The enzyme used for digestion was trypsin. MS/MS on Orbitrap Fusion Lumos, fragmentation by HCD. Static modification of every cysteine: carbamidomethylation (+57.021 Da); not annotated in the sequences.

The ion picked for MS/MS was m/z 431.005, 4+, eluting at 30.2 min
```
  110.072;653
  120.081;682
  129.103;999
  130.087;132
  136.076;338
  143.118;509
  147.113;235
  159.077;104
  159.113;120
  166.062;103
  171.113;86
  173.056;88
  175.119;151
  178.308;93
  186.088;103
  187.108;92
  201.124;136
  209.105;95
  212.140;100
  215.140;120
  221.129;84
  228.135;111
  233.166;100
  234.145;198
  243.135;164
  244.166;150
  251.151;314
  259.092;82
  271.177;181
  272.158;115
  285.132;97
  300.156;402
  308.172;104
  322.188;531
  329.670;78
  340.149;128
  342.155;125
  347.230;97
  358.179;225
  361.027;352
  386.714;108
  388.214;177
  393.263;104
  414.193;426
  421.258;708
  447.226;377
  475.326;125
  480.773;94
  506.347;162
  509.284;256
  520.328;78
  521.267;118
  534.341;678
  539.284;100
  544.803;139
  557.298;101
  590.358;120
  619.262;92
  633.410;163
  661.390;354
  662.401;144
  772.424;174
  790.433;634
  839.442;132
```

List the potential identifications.
1. IHAVLVAGGVEAEKLSK (99%)

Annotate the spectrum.
110.072 immonium H | 129.103 y1-H2O+ | 130.087 y1-NH3+ | 147.113 y1+ | 159.113 y4+++ | 186.088 int(AGG) | 228.135 int(VAG) | 234.145 y2+ | 251.151 b2+ | 300.156 int(VEA) | 308.172 int(HAV) | 322.188 b3+ | 347.230 y3+ | 393.263 a4+ | 421.258 b4+ | 475.326 y4+ | 480.773 y9++ | 506.347 a5+ | 509.284 y10++ | 534.341 b5+ | 544.803 y11++ | 633.410 b6+

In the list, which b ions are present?
b2, b3, b4, b5 and b6.